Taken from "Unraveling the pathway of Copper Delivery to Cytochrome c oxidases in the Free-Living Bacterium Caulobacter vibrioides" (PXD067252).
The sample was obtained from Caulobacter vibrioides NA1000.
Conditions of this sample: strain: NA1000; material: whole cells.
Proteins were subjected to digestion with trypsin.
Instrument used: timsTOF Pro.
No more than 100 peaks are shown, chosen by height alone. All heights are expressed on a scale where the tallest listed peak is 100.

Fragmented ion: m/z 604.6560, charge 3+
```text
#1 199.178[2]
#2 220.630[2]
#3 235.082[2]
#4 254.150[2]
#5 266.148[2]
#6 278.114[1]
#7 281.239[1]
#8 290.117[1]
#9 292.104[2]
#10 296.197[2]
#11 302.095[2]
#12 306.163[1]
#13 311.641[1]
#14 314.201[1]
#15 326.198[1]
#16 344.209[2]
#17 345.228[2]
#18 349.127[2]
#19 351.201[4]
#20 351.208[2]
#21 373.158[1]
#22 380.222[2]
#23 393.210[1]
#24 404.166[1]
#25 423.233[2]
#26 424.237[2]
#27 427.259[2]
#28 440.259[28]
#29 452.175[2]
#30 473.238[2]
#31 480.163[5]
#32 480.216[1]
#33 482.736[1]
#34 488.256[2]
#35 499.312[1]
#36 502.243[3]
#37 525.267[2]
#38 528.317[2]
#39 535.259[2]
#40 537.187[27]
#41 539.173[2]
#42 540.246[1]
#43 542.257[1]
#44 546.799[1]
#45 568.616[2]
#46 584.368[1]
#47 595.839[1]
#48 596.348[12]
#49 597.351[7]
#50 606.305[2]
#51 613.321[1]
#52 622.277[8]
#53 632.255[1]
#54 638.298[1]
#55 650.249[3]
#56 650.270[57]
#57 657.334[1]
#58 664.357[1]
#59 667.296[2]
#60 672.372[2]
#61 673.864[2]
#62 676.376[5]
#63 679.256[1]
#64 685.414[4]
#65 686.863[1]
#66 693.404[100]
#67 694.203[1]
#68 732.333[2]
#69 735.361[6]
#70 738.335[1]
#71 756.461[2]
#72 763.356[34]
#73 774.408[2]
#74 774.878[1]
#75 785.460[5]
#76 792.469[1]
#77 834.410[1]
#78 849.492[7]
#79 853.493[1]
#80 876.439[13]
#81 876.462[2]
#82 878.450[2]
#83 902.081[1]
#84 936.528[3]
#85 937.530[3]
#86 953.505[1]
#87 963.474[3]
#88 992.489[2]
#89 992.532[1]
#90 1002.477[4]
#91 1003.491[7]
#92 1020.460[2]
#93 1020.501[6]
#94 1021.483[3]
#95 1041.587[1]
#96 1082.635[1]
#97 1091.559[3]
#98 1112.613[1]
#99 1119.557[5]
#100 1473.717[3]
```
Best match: HN(-nh3)GGMGLLLSGVPGVPPAR (0.70)
Precursor neutral mass: 1810.946 Da
Fragment assignments: 440.259 is y4, 220.630 is y4++, 596.348 is y6, 693.404 is y7, 792.469 is y8, 849.492 is y9, 936.528 is y10, 235.082 is b2, 292.104 is b3, 349.127 is b4, 480.163 is b5, 537.187 is b6, 650.270 is b7, 763.356 is b8, 876.439 is b9, 963.474 is b10, 1020.501 is b11, 1119.557 is b12, 686.863 is b15++, 423.233 is y4-NH3, 676.376 is y7-NH3, 632.255 is b7-H2O, 473.238 is b10-H2O++, 1002.477 is b11-H2O, 502.243 is b11-NH3++, 622.277 is a7, 735.361 is a8, 1091.559 is a12, 254.150 is int GVP, 266.148 is int PPA, 351.201 is int PGVP, 424.237 is y4-NH3 13C, 597.351 is y6 13C, 937.530 is y10 13C